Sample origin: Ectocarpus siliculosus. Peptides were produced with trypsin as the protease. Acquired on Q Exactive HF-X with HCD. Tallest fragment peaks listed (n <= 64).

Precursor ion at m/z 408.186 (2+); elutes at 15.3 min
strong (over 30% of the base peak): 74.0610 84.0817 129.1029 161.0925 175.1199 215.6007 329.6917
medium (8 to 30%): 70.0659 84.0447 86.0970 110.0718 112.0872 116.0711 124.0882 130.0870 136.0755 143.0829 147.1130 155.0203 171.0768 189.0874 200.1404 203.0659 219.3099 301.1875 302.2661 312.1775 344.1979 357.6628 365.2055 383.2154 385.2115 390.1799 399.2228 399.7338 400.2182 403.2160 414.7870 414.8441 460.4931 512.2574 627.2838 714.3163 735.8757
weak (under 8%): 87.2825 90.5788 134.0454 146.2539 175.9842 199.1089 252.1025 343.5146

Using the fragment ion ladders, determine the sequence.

The neutral mass of the precursor (m/z 408.186, 2+) is 814.357 Da.

For the y series, read from the C-terminus and start from water plus a proton (19.018):
y1 175.1199: +156.1021 = R
y2 312.1775: +137.0576 = H
y3 383.2154: +71.0379 = A
y4 512.2574: +129.0420 = E
y5 627.2838: +115.0264 = D
y6 714.3163: +87.0325 = S
Last y -> MH+ (whole peptide): 101.05 = T

The sequence assigned to this spectrum is TSDEAHR, and its computed mass is 814.357 Da.

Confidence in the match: 0.99
Interpreted peaks: y1+ (175.1199), y2+ (312.1775), y3+ (383.2154), y4+ (512.2574), y5+ (627.2838), y6+ (714.3163), y6++ (357.6628), b2+ (189.0874), y3-H2O+ (365.2055), b2-H2O+ (171.0768), a1+ (74.0610), a2+ (161.0925), imm E-H2O (84.0447), imm H (110.0718), imm R-NH3 (112.0872)